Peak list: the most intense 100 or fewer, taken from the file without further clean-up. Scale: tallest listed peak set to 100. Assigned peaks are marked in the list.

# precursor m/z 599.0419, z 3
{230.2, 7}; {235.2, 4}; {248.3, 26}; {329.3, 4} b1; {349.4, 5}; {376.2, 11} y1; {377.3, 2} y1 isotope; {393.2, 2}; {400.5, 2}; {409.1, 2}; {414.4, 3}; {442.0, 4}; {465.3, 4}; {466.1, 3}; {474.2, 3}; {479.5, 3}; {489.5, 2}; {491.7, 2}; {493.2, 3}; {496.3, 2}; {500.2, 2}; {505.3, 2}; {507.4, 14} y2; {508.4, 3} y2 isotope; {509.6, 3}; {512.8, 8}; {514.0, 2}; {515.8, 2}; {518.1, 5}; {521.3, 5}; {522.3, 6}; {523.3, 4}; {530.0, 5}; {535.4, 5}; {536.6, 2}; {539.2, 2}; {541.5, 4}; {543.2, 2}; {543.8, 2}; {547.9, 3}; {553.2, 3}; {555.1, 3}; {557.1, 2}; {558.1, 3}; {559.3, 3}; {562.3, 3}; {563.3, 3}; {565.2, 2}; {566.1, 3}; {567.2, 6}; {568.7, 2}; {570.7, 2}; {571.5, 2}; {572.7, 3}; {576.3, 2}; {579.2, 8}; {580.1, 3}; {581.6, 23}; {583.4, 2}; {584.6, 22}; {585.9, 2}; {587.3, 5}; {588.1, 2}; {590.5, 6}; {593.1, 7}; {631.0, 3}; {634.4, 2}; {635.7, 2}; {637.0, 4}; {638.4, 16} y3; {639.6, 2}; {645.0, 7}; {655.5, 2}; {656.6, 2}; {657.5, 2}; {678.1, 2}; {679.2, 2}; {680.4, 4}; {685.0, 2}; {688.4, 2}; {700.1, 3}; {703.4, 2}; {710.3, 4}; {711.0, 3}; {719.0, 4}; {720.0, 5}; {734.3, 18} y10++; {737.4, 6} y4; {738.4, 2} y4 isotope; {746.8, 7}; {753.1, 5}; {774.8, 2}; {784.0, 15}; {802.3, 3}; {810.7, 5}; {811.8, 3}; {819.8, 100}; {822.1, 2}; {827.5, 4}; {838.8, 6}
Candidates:
  (tmt)-VIVRFLTVMMK(tmt) [99%]
Modifications: a TMT 6/10/11-plex tag on the N-terminus and a TMT 6/10/11-plex tag on K11 | Elemental formula: C78[13C]8H149N17[15N]2O17S2 | Theoretical neutral mass: 1794.1029 Da | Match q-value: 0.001 | From protein: Small ribosomal subunit protein uS8 (RPS15A, P62244) | Location: 33-43 | Observed mass: 1794.104 Da

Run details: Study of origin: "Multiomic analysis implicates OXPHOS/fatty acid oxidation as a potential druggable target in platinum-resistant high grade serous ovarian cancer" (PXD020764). Sample source (organism): Homo sapiens. The sample: material: cells; health: high grade serous ovarian cancer; extract: acetyl-lysine peptide enrichment (acetylome); multiplexed conditions: cell line pairs (platinum-sensitive and resistant), carboplatin 8 h, 24 h or vehicle, plus bridge channel. The digest was prepared with trypsin. Spectra from Orbitrap Fusion, fragmentation method CID. Low-resolution MS/MS; allow 0.5 m/z on fragment masses.